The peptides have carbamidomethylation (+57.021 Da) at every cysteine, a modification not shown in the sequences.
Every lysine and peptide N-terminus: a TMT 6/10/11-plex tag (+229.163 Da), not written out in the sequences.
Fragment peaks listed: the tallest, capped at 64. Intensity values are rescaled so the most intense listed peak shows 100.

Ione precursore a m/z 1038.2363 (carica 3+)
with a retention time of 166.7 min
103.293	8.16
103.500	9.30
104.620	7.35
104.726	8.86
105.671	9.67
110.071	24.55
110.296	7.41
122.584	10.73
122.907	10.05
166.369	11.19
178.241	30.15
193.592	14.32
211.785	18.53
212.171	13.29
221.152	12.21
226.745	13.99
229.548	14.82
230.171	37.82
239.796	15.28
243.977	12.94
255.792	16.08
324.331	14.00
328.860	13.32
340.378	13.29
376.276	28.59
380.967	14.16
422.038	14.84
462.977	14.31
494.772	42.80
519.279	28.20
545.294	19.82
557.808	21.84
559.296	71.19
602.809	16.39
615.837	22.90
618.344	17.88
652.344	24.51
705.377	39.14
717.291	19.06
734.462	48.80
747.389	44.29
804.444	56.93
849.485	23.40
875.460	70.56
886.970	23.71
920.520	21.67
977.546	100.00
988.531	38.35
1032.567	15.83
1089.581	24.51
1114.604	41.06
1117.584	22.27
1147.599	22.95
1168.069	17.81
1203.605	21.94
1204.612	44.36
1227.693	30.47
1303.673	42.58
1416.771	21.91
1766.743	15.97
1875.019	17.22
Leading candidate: AMSVEQLTDVLINEILHGADGTSIK
ID confidence: very high
Chemical formula: C130[13C]8H232N32[15N]2O44S
Monoisotopic mass: 3111.6891 Da
Share of listed intensity explained: 48%
Protein: N-acetyltaurine hydrolase (PTER, A0ABI7YS32)
Organism: Felis catus
Stretches of unproven order: A1-S3, I12-I15, G21-I24
Annotation: 376.276: y1 +K, 734.462: y5, 849.485: y6 +D, 920.520: y7 +A, 977.546: y8 +G, 1114.604: y9 +H, 557.808: y9^2, 1227.693: y10 +L, 519.279: b3 +AMS, 618.344: b4 +V, 747.389: b5 +E, 875.460: b6 +Q, 988.531: b7 +L, 1089.581: b8 +T, 1204.612: b9 +D, 1303.673: b10 +V, 1416.771: b11 +L, 1032.567: p-NH3^3, 110.071: H immonium, 230.171: intact tag

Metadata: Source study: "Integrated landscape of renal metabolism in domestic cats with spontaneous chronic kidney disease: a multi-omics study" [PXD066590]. Organism(s): Felis catus. Sample details: material: kidney medulla. Digestion: trypsin. MS instrument: Orbitrap Fusion Lumos.